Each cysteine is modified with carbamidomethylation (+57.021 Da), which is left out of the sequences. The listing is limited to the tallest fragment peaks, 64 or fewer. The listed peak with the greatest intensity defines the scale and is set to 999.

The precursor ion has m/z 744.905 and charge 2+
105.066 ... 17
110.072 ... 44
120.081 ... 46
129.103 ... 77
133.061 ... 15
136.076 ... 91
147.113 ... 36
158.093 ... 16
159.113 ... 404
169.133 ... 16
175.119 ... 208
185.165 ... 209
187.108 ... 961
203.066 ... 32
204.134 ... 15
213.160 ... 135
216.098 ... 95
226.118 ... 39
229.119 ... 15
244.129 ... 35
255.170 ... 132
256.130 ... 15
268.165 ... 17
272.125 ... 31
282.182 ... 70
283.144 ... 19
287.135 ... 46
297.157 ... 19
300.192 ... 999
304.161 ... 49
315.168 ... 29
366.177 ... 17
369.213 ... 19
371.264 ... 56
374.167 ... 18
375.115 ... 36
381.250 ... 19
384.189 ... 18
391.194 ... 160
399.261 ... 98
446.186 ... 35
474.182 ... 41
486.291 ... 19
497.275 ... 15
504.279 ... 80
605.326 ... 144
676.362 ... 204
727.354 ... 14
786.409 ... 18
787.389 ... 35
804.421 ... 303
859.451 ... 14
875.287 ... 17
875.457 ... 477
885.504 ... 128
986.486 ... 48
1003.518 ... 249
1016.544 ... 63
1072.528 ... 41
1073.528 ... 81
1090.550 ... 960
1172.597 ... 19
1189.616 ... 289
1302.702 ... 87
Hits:
* SVLVSQAQATLSER (0.99)
Molecular formula: C62H109N19O23; Calculated monoisotopic mass: 1487.7944 Da; Bonds covered: 12 of 13; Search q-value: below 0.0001; Protein's organism: Myxococcus xanthus; Measured neutral mass: 1487.795 Da; Order not fixed by the main ion series: S1-V2
Ions assigned:
* 175.119 = y1
* 304.161 = y2
* 391.194 = y3
* 504.279 = y4
* 605.326 = y5
* 676.362 = y6
* 804.421 = y7
* 875.457 = y8
* 1003.518 = y9
* 1090.550 = y10
* 1189.616 = y11
* 1302.702 = y12
* 187.108 = b2
* 300.192 = b3
* 399.261 = b4
* 486.291 = b5
* 158.093 = y1-NH3
* 287.135 = y2-NH3
* 374.167 = y3-NH3
* 786.409 = y7-H2O
* 787.389 = y7-NH3
* 986.486 = y9-NH3
* 1073.528 = y10-NH3
* 1172.597 = y11-NH3
* 282.182 = b3-H2O
* 381.250 = b4-H2O
* 159.113 = a2
* 371.264 = a4
* 185.165 = int VL-CO
* 213.160 = int VL
* 216.098 = int SQ
* 297.157 = int VSQ-H2O
* 315.168 = int VSQ

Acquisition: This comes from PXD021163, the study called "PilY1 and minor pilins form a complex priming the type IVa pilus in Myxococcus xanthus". The origin of the sample is Myxococcus xanthus DK 1622. Sample conditions: strain: DK1622 derivative. The sample was digested using trypsin. Acquisition instrument: Q Exactive.